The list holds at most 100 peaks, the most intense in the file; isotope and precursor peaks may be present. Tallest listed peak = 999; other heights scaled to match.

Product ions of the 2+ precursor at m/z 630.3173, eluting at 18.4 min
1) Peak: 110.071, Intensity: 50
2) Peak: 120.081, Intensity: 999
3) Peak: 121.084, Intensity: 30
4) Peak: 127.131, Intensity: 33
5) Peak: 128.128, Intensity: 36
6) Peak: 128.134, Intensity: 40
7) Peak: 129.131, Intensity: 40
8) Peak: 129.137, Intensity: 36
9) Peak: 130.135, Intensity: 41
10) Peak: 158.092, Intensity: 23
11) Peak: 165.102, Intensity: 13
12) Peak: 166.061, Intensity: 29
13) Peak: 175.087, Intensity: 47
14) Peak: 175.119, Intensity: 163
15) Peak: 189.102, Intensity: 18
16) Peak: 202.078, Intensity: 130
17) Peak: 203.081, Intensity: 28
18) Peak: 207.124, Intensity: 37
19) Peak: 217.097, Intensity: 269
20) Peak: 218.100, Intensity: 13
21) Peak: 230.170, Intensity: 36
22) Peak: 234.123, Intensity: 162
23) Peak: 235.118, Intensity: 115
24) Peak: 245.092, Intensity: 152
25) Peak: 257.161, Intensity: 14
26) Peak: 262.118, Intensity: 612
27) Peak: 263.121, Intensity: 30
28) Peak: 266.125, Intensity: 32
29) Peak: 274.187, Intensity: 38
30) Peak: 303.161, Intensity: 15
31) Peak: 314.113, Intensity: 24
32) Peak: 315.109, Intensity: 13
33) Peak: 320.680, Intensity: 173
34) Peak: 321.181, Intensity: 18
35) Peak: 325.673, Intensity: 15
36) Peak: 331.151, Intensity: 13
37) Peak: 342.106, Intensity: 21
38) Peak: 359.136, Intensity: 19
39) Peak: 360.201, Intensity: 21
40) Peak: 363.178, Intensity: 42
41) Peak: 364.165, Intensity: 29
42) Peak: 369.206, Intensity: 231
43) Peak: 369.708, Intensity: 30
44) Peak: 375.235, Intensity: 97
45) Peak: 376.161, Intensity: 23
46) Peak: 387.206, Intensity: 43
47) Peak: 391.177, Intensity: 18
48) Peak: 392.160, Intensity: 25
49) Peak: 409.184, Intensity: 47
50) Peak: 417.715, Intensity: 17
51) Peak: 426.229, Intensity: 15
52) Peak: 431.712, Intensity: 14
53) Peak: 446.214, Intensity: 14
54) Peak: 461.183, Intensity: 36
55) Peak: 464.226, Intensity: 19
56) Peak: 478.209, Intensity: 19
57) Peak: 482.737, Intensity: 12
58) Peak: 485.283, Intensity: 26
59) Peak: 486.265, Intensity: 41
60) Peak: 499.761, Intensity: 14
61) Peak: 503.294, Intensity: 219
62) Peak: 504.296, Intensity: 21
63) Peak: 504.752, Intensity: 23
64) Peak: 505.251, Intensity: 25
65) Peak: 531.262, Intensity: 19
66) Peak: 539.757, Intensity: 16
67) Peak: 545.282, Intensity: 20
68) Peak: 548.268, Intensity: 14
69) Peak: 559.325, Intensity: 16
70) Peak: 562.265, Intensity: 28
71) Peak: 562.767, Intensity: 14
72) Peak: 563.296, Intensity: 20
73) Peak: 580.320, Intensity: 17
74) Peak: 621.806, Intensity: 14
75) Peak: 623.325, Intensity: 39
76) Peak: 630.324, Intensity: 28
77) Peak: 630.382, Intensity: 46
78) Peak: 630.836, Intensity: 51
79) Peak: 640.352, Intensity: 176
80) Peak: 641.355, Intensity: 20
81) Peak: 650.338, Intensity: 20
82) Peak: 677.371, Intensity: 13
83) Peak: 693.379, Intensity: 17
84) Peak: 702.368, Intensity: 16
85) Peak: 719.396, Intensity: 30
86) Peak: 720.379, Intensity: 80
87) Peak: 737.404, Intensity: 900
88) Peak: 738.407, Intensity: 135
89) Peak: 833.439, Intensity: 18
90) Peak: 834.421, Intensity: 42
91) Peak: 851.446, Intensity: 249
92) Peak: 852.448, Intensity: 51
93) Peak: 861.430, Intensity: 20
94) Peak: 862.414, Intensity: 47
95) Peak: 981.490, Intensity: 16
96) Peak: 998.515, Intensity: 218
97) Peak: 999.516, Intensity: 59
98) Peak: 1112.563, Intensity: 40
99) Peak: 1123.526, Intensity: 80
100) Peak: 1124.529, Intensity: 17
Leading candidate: FNFNPHQTVR [high]
Mods: none
Formula: C57H82N18O15
Calculated monoisotopic mass: 1258.6207 Da
Bond coverage: 9 of 9
Neutral mass: 1258.620 Da
Residues whose order the peaks leave open: none
Fragment ions:
  175.12 y(1) +R
  274.19 y(2) +V
  375.24 y(3) +T
  503.29 y(4) +Q
  640.35 y(5) +H
  320.68 y(5) 2+
  737.40 y(6) +P
  369.21 y(6) 2+
  851.45 y(7) +N
  426.23 y(7) 2+
  998.52 y(8) +F
  499.76 y(8) 2+
  1112.56 y(9) +N
  262.12 b(2) +FN
  409.18 b(3) +F
  158.09 y(1)-NH3
  257.16 y(2)-NH3
  485.28 y(4)-H2O
  486.27 y(4)-NH3
  623.33 y(5)-NH3
  719.40 y(6)-H2O
  720.38 y(6)-NH3
  360.20 y(6)-H2O 2+
  833.44 y(7)-H2O
  834.42 y(7)-NH3
  417.72 y(7)-NH3 2+
  981.49 y(8)-NH3
  548.27 y(9)-NH3 2+
  245.09 b(2)-NH3
  391.18 b(3)-H2O
  392.16 b(3)-NH3
  234.12 a(2)
  621.81 prec-NH3 2+
  207.12 internal PH-CO
  235.12 internal PH
  266.13 internal HQ
  363.18 internal PHQ
  376.16 internal NFN
  464.23 internal PHQT
  563.30 internal PHQTV
  110.07 Imm-H
  120.08 Imm-F
  127.13 reporter ion
  128.13 reporter ion
  128.13 reporter ion
  129.13 reporter ion
  129.14 reporter ion
  130.14 reporter ion
  121.08 Imm-F isotope
  263.12 b(2) isotope
  321.18 y(5) 2+ isotope
  369.71 y(6) 2+ isotope
  504.30 y(4) isotope
  641.36 y(5) isotope
  738.41 y(6) isotope
  852.45 y(7) isotope
  999.52 y(8) isotope

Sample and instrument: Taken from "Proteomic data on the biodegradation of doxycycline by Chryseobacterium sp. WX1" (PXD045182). organism=Chryseobacterium sp. P567. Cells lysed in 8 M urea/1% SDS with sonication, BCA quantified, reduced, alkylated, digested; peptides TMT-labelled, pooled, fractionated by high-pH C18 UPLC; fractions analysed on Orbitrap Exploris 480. Experimental condition: strain: WX1; material: cells; time: 24 h; medium: doxycycline degradation medium. enzyme=trypsin. How were the spectra acquired? On Orbitrap Exploris 480, using HCD.